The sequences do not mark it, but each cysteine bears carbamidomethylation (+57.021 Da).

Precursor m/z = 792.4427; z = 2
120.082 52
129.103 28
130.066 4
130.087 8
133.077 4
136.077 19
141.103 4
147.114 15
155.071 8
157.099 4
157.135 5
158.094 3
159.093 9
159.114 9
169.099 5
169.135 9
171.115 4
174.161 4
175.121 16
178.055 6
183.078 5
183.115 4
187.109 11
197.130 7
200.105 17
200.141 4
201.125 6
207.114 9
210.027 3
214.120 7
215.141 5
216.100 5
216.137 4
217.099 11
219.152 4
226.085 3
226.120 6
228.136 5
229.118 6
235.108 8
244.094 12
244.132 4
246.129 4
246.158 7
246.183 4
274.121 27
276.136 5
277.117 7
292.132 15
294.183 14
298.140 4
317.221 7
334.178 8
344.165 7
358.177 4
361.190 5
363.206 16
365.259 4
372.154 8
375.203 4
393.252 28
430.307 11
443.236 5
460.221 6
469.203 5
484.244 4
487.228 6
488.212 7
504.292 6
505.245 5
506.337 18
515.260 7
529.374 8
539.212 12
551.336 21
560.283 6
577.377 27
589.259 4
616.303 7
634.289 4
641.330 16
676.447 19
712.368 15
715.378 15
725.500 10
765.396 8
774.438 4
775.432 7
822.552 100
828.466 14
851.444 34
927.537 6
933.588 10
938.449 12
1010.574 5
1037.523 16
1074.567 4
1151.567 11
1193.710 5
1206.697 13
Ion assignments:
m/z 120.082: imm(F)
m/z 129.103: y1-H2O
m/z 130.087: y1-NH3
m/z 147.114: y1
m/z 207.114: a2
m/z 217.099: b2-H2O
m/z 226.120: SGV-H2O internal
m/z 235.108: b2
m/z 244.132: SGV internal
m/z 246.183: y2
m/z 274.121: b3-H2O
m/z 292.132: b3
m/z 294.183: PPV internal
m/z 317.221: y3
m/z 358.177: SGVN internal
m/z 372.154: NEQ internal
m/z 393.252: PPVV internal
m/z 430.307: y4
m/z 505.245: b5
m/z 506.337: PPVVL internal
m/z 529.374: y5
m/z 577.377: PPVVLA internal
m/z 634.289: b6
m/z 725.500: y7
m/z 822.552: y8
m/z 933.588: y9-NH3
m/z 938.449: b9-H2O
m/z 1037.523: b10-H2O
Best match: FSGVNEQPPVVLAVK 0.99
Monoisotopic mass: 1582.8719 Da; Precursor error: -0.7 ppm; Share of listed intensity explained: 45%; Protein match: Protein ELYS (AHCTF1, Q8WYP5); Location: 70-84; Protein's organism: Homo sapiens; Measured neutral mass: 1582.871 Da

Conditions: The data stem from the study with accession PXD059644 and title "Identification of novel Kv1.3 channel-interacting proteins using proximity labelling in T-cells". In terms of species, the sample is from Homo sapiens. Experimental condition: strain: Jurkat clone E6-1; material: cells; medium: RPMI-1640 with 10% FBS. enzyme=trypsin. Instrument of acquisition: Q Exactive. Where isotope peaks gave a fragment's charge, it was converted to its singly charged m/z.